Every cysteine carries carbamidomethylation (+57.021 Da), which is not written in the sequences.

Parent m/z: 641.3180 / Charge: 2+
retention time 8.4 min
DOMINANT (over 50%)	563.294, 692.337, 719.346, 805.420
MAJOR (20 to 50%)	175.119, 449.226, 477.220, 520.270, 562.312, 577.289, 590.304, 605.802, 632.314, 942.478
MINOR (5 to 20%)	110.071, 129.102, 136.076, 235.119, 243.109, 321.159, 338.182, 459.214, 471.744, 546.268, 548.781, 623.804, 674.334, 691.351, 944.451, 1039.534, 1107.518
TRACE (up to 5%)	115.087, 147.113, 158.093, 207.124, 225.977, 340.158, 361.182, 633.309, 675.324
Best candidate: AGGGPHIEPQYR
Probability correct: 99%
Other contenders: none found
Modifications: none
Calculated monoisotopic mass: 1280.6262 Da
Cleavages seen: 10 of 11
Annotated peaks: 563.294: y4, 692.337: y5, 805.420: y6, 719.346: b8, 477.220: b6, 577.289: y10 2+, 605.802: y11 2+, 632.314: precursor-H2O 2+, 590.304: b7, 520.270: y8 2+, 562.312: a7, 175.119: y1, 449.226: a6, 942.478: y7, 471.744: y7 2+, 548.781: y9 2+, 1039.534: y8, 235.119: int PH, 944.451: b10, 243.109: b4, 136.076: immonium Y, 110.071: immonium H, 1107.518: b11, 321.159: y2-NH3, 338.182: y2, 691.351: a8, 546.268: y4-NH3, 459.214: b6-H2O, 158.093: a3, 340.158: b5, 207.124: int PH-CO

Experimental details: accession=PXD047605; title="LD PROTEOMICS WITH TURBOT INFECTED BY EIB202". Sample species: Scophthalmus maximus. Sample details: material: liver lipid droplets; time: 48 hours post-injection; treatment: PBS injection (control). Proteins were subjected to digestion with trypsin. Mass spectrometer: Q Exactive HF. Fragmentation method: HCD.